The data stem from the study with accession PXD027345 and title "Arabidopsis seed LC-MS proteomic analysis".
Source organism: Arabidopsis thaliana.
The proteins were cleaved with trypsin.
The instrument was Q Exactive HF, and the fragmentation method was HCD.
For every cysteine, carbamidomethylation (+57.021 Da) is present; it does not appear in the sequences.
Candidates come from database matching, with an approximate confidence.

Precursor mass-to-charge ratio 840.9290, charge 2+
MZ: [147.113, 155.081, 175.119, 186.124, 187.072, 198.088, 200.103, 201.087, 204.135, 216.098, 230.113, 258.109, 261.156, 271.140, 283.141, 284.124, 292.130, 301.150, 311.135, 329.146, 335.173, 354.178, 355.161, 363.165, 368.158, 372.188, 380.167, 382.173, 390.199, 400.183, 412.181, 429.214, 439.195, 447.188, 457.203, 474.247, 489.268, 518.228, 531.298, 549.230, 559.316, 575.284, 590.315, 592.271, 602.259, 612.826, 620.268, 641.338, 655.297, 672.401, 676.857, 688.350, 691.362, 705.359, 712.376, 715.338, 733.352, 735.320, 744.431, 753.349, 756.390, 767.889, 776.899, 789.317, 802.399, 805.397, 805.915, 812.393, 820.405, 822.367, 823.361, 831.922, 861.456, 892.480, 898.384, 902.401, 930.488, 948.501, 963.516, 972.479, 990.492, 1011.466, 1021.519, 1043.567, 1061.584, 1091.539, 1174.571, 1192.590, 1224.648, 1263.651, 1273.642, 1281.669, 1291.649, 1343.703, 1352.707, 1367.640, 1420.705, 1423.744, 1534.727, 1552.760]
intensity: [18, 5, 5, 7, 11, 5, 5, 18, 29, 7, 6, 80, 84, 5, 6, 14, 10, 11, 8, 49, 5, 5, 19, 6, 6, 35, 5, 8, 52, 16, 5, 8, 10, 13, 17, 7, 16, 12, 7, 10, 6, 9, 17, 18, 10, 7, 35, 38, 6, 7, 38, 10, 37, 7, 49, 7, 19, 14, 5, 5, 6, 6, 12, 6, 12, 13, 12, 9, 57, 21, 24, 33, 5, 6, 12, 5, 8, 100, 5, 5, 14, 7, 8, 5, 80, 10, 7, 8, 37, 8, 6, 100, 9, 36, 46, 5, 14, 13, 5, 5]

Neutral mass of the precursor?
1679.843 Da, the result of (m/z minus 1.00728) times 2.

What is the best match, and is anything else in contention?
AGEAAGYIKETTVEGGK
P(correct): 99%

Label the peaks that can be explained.
147.113 → y1+
186.124 → y2-H2O+
187.072 → GE internal
200.103 → AAG internal
201.087 → EA internal
204.135 → y2+
230.113 → a3+
258.109 → b3+
261.156 → y3+
292.130 → AGY internal
301.150 → a4+
311.135 → b4-H2O+
329.146 → b4+
363.165 → AAGY internal
372.188 → y4-H2O+
382.173 → b5-H2O+
390.199 → y4+
400.183 → b5+
439.195 → b6-H2O+
457.203 → b6+
489.268 → y5+
531.298 → y10++
590.315 → y6+
592.271 → a7+
602.259 → b7-H2O+
612.826 → y11++
620.268 → b7+
641.338 → y12++
676.857 → y13++
691.362 → y7+
705.359 → a8+
712.376 → y14++
715.338 → b8-H2O+
733.352 → b8+
767.889 → y15-H2O++
776.899 → y15++
802.399 → y8-H2O+
820.405 → y8+
831.922 → p-H2O++
861.456 → b9+
930.488 → y9-H2O+
948.501 → y9+
972.479 → b10-H2O+
990.492 → b10+
1043.567 → y10-H2O+
1061.584 → y10+
1091.539 → b11+
1174.571 → b12-H2O+
1192.590 → b12+
1224.648 → y11+
1263.651 → y12-H2O+
1273.642 → b13-H2O+
1281.669 → y12+
1291.649 → b13+
1352.707 → y13+
1420.705 → b14+
1423.744 → y14+
1534.727 → b16+

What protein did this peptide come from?
(thale cress) hypothetical protein (AT9943_LOCUS9247, A0A7G2EGW6), residues 703 to 719 (shared; other genes: 5).

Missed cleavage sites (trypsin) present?
The number of missed sites is 1: after K9.

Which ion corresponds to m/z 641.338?
m/z 641.338: y12++, the last 12 residues (GYIKETTVEGGK), charge 2+.

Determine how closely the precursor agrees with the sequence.
The calculated value is m/z 840.9256, and the resulting error is +4.1 ppm.